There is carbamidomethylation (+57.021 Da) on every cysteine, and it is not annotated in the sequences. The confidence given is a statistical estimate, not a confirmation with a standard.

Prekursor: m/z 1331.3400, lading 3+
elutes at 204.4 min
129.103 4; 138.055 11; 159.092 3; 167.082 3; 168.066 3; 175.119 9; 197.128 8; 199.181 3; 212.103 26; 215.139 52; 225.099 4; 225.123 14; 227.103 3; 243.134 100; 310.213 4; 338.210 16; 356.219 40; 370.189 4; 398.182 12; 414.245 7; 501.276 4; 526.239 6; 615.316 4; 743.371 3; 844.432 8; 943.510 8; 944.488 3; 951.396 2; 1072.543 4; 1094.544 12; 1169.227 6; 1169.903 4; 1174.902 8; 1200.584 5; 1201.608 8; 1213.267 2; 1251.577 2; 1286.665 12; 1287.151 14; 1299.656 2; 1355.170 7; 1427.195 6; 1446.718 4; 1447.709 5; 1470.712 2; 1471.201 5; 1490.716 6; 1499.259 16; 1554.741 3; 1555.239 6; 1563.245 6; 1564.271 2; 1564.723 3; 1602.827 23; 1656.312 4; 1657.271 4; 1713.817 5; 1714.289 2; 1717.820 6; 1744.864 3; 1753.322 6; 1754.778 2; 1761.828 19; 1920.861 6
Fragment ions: b2 (243.134) | a2 (215.139) | b3 (356.219) | internal PN (212.103) | y15 (1602.827) | y33^2 (1761.828) | y29^2 (1499.259) | b3-H2O (338.210) | b2-H2O (225.123) | y24^2 (1286.665) | y20^2 (1094.544) | internal PNW (398.182) | y1 (175.119) | y9 (943.510) | y8 (844.432) | y22^2 (1201.608) | y4 (414.245) | y25^2 (1355.170) | y30^2 (1563.245) | internal PNWQ (526.239) | y16 (1717.820) | y27^2 (1427.195) | y30-NH3^2 iso1 (1555.239) | y33-NH3^2 (1753.322) | y29-NH3^2 (1490.716) | y11 (1200.584) | y28^2 iso1 (1471.201) | y13 iso1 (1447.709) | internal SH (225.099) | y5 (501.276) | y10 (1072.543) | y31^2 (1656.312) | y13 (1446.718) | y6 (615.316) | y30-NH3^2 (1554.741) | y7 (743.371) | imm(W) (159.092) | y12 (1299.656) | y28^2 (1470.712)
First choice: ELLLPNWQGSGSHGLTIAQRDDGVFVQEVTQNSPAAR with an M+1 precursor - 0.85
Elemental formula: C173H272N52O57 | Calculated monoisotopic mass: 3989.9984 Da | Cleavages seen: 25 of 36 | Source protein: Neuroblast differentiation-associated protein AHNAK (AHNAK, Q09666) | Species: Homo sapiens | Neutral mass: 3990.998 Da (M+1 peak)

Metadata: organism=Homo sapiens. Experimental condition: material: peripheral blood mononuclear cells; treatment: untreated control; extract: cytoplasmic proteins; method: LC-MS/MS, Q Exactive. The peptides come from proteins digested with trypsin. The fragments were produced by HCD.